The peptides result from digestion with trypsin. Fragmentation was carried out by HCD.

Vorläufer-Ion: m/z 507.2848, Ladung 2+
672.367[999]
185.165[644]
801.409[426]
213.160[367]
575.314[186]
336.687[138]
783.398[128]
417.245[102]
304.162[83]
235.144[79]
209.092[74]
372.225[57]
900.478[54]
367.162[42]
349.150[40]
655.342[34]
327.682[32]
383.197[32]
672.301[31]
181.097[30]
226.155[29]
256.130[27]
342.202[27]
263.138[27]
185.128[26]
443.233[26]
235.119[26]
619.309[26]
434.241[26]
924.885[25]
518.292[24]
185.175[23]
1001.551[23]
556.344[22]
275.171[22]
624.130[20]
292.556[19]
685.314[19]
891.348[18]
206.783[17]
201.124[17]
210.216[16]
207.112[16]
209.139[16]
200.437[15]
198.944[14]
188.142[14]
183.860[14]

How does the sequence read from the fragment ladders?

Given a precursor m/z of 507.2848 and a charge of 2+, the neutral mass equals 1012.555 Da.

y-ion ladder, read starting at the C-terminus, from H2O plus a proton (19.018):
y2 304.162: +285.144 = tentatively E + R, or V + W, order unknown
y3 417.245: +113.083 = L/I
y4 518.292: +101.047 = T
y5 575.314: +57.022 = G
y6 672.367: +97.053 = P
y7 801.409: +129.042 = E
y8 900.478: +99.069 = V
Delta (MH+ - last y): 113.08 = L/I

b ladder as read from the N-terminus, with a proton (1.007) as the base:
b2 213.160: +212.153 = tentatively L/I + V, order unknown
b3 342.202: +129.042 = E

What the steps support is LVEPGTL<285.144>; they leave the rest open. L stands for leucine or isoleucine, which have the same mass.

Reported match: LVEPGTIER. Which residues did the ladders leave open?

285.144: ER, 285.144 by calculation
The peptide's calculated mass is 1012.555 Da.

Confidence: very strong, 99%
Annotated peaks:
ion	m/z
y2	304.162
y3	417.245
y4	518.292
y5	575.314
y6	672.367
y6++	336.687
y7	801.409
y8	900.478
b2	213.160
b3	342.202
y6-NH3	655.342
y6-H2O++	327.682
y7-H2O	783.398
a2	185.165
int PGT	256.130